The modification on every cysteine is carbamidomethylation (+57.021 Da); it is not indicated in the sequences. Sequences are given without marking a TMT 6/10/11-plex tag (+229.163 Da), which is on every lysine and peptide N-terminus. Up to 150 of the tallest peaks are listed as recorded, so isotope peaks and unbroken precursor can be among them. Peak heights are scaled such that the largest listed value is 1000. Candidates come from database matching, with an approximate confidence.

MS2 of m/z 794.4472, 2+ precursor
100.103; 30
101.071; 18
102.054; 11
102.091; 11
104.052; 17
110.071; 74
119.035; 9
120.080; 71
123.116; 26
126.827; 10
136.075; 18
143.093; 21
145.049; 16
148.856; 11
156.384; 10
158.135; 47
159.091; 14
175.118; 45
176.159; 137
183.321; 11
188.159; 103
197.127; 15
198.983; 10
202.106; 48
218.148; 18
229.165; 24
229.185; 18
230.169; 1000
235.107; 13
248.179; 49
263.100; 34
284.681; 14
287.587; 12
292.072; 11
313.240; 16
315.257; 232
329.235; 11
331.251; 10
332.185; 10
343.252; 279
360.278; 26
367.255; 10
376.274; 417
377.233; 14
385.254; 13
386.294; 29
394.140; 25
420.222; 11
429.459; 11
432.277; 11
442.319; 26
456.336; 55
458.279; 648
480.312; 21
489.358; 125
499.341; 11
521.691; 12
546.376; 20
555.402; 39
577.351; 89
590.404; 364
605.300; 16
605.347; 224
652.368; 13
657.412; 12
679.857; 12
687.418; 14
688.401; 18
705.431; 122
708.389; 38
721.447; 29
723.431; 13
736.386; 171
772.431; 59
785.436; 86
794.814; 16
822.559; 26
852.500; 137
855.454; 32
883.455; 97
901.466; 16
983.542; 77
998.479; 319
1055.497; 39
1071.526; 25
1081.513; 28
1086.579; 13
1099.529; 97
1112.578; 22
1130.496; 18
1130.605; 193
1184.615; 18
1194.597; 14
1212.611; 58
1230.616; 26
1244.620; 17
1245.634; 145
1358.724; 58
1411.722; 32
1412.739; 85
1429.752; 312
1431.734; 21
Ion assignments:
376.274	y1 +K
489.358	y2 +L
590.404	y3 +T
705.431	y4 +N[+0.9840]
852.500	y5 +F
983.542	y6 +M
1130.605	y7 +F
1245.634	y8 +D
343.252	b1 +I
458.279	b2 +D
605.347	b3 +F
736.386	b4 +M
883.455	b5 +F
998.479	b6 +N[+0.9840]
1099.529	b7 +T
1212.611	b8 +L
687.418	y4-H2O
688.401	y4-NH3
1081.513	b7-H2O
1194.597	b8-H2O
315.257	a1
577.351	a3
708.389	a4
855.454	a5
1071.526	a7
1184.615	a8
785.436	parent-H2O++
235.107	int. DF-CO
263.100	int. DF
394.140	int. DFM
104.052	imm(M)
120.080	imm(F)
230.169	intact tag
Best match: IDFMFN[+0.9840]TLK, high, 99%
Mods: deamidation on N6 | Elemental formula: C69[13C]8H120N12[15N]2O19S | Mass error: +0.9 ppm | Backbone bonds with an ion: 8 of 8 | Order taken from the database: none

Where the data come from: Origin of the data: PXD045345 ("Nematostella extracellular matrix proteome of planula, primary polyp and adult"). The biological source of the sample is Nematostella vectensis. Experimental condition: material: decellularized mesoglea (extracellular matrix). Cleaved with trypsin. MS/MS acquired on Q Exactive.